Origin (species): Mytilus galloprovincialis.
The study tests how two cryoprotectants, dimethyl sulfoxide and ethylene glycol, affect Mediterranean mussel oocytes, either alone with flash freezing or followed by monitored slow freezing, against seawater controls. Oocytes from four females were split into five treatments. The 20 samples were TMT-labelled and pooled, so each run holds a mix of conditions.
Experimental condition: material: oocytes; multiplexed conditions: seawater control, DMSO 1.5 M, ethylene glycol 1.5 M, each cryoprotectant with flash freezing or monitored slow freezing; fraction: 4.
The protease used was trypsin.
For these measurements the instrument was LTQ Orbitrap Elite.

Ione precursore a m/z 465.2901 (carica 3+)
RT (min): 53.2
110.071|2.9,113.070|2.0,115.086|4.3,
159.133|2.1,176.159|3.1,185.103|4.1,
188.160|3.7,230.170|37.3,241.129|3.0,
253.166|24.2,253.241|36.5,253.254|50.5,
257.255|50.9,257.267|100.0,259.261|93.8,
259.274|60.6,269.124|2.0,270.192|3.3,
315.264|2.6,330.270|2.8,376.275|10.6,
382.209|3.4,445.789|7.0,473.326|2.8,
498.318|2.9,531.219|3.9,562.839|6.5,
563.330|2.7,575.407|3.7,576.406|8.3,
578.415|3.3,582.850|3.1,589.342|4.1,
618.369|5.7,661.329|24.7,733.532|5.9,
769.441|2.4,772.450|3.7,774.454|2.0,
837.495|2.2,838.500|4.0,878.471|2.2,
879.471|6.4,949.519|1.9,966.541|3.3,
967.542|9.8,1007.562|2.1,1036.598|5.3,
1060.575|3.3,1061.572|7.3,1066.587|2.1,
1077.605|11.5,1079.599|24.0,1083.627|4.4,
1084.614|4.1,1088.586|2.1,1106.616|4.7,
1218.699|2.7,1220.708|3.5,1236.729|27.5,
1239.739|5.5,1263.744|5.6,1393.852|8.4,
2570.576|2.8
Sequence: IREFDK[+229.1629]K[+229.1629] (confidence 0.70)
Observed mass: 1392.848 Da
Peaks accounted for:
110.071|2.9 = unassigned,113.070|2.0 = unassigned,115.086|4.3 = unassigned,
159.133|2.1 = unassigned,176.159|3.1 = unassigned,185.103|4.1 = unassigned,
188.160|3.7 = unassigned,230.170|37.3 = tag ion,241.129|3.0 = unassigned,
253.166|24.2 = b2-NH3,253.241|36.5 = unassigned,253.254|50.5 = unassigned,
257.255|50.9 = unassigned,257.267|100.0 = unassigned,259.261|93.8 = unassigned,
259.274|60.6 = unassigned,269.124|2.0 = unassigned,270.192|3.3 = b2,
315.264|2.6 = unassigned,330.270|2.8 = unassigned,376.275|10.6 = y1,
382.209|3.4 = b3-NH3,445.789|7.0 = unassigned,473.326|2.8 = unassigned,
498.318|2.9 = y4(2+),531.219|3.9 = unassigned,562.839|6.5 = y5(2+),
563.330|2.7 = unassigned,575.407|3.7 = unassigned,576.406|8.3 = unassigned,
578.415|3.3 = unassigned,582.850|3.1 = unassigned,589.342|4.1 = unassigned,
618.369|5.7 = unassigned,661.329|24.7 = b5,733.532|5.9 = y2,
769.441|2.4 = unassigned,772.450|3.7 = unassigned,774.454|2.0 = unassigned,
837.495|2.2 = unassigned,838.500|4.0 = unassigned,878.471|2.2 = unassigned,
879.471|6.4 = unassigned,949.519|1.9 = unassigned,966.541|3.3 = unassigned,
967.542|9.8 = unassigned,1007.562|2.1 = unassigned,1036.598|5.3 = unassigned,
1060.575|3.3 = unassigned,1061.572|7.3 = unassigned,1066.587|2.1 = unassigned,
1077.605|11.5 = unassigned,1079.599|24.0 = unassigned,1083.627|4.4 = unassigned,
1084.614|4.1 = unassigned,1088.586|2.1 = unassigned,1106.616|4.7 = unassigned,
1218.699|2.7 = unassigned,1220.708|3.5 = unassigned,1236.729|27.5 = unassigned,
1239.739|5.5 = unassigned,1263.744|5.6 = y6-NH3,1393.852|8.4 = parent,
2570.576|2.8 = unassigned